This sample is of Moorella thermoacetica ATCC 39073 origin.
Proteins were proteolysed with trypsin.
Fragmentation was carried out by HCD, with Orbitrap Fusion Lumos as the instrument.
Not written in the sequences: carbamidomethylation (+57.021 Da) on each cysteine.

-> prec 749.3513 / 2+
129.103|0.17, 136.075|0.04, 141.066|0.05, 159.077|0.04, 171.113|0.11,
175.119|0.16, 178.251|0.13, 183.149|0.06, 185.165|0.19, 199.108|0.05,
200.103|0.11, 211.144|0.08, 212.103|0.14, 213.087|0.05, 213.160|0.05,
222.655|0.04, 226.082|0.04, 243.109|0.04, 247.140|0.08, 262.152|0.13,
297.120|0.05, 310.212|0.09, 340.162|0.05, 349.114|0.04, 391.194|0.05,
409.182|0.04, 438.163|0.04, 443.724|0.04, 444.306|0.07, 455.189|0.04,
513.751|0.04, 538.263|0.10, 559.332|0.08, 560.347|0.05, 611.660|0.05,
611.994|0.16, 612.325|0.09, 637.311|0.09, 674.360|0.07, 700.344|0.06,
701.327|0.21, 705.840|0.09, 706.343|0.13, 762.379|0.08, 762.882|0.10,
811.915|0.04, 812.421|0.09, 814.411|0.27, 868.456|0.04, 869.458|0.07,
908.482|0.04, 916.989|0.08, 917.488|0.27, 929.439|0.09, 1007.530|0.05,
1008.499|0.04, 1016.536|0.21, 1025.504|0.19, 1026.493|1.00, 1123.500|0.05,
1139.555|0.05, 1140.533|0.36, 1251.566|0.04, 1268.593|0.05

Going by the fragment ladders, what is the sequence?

For the precursor at m/z 749.3513 in charge state 2+, the neutral mass is 1496.688 Da.

Reading the y ions from the C-terminus, with water plus a proton (19.018) as the start:
y1 175.119: +156.101 = R
y2 262.152: +87.033 = S
y3 391.194: +129.042 = possibly E
y4 538.263: +147.069 = F
y5 701.327: +163.064 = Y
y6 814.411: +113.084 = L/I
y7 929.439: +115.028 = D
y8 1026.493: +97.054 = P
y9 1140.533: +114.040 = N
y10 1268.593: +128.060 = Q
Subtract the last y ion from the whole peptide (MH+): 229.10 = a gap, perhaps Q + T

These steps get as far as {229.10}QNPDLYF{129.042}SR, leaving the gaps open. I and L are not distinguished.

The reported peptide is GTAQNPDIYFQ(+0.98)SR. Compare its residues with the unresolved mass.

229.10 = GTA (calculated 229.106)
129.042 = Q(+0.98) (calculated 129.043)
The whole peptide comes to 1496.690 Da, against 1496.688 measured.

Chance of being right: 0.99
Annotation:
ion	m/z
imm Y	136.08
b2-18	141.07
b2	159.08
y1	175.12
AQ internal	200.10
b3-18	212.10
PD internal	213.09
QN internal	243.11
y2	262.15
b4-18	340.16
y3	391.19
b5-17	455.19
y8^2	513.75
y4	538.26
y5	701.33
y6	814.41
y7	929.44
y8	1026.49
y9-17	1123.50
y9	1140.53
y10-17	1251.57
y10	1268.59